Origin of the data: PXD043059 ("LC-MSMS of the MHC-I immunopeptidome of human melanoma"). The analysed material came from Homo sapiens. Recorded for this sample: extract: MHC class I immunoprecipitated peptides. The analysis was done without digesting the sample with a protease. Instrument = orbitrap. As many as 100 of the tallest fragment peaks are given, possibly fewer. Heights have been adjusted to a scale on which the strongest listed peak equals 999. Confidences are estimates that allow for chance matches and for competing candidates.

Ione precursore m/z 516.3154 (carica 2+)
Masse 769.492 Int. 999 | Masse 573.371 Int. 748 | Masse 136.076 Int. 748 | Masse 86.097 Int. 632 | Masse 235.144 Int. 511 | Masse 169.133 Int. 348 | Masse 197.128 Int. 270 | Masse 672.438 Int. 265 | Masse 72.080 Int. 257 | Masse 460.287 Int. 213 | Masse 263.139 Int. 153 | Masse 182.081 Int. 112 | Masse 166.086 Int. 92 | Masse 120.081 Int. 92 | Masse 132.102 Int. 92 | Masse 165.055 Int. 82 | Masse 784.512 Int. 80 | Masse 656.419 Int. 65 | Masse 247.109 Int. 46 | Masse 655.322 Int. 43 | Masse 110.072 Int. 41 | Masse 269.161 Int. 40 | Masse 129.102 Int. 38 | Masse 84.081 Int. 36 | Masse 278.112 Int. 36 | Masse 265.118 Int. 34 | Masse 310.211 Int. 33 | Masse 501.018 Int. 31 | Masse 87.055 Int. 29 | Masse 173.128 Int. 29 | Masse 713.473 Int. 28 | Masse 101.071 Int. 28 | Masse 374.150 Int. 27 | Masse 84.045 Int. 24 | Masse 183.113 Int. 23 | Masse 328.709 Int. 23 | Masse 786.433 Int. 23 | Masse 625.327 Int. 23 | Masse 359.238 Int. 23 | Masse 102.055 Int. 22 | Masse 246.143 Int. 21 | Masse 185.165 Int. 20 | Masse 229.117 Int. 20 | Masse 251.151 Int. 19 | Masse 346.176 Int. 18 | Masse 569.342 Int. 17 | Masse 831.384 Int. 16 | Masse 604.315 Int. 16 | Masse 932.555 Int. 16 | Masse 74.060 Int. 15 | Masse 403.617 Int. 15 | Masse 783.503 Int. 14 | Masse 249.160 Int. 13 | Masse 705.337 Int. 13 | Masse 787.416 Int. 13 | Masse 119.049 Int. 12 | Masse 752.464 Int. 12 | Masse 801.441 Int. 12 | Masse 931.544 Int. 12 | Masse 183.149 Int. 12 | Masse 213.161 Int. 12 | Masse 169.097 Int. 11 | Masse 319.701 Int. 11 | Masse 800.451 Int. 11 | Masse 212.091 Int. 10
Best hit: VYPVITARL, probability 99%
Formula: C49H82N12O12
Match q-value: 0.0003
Protein match: Zinc finger protein 106 (ZNF106, Q9H2Y7)
Protein positions: 1240-1248
Taxon: Homo sapiens
Precursor neutral mass: 1030.616 Da
Ion assignments: 132.102: y1+, 359.238: y3+, 460.287: y4+, 573.371: y5+, 672.438: y6+, 769.492: y7+, 932.555: y8+, 263.139: b2+, 752.464: y7-NH3+, 235.144: a2+, 169.133: int. PV-CO, 185.165: int. VI-CO, 197.128: int. PV, 213.161: int. VI, 310.211: int. PVI, 72.080: immonium V, 74.060: immonium T, 86.097: immonium L/I, 136.076: immonium Y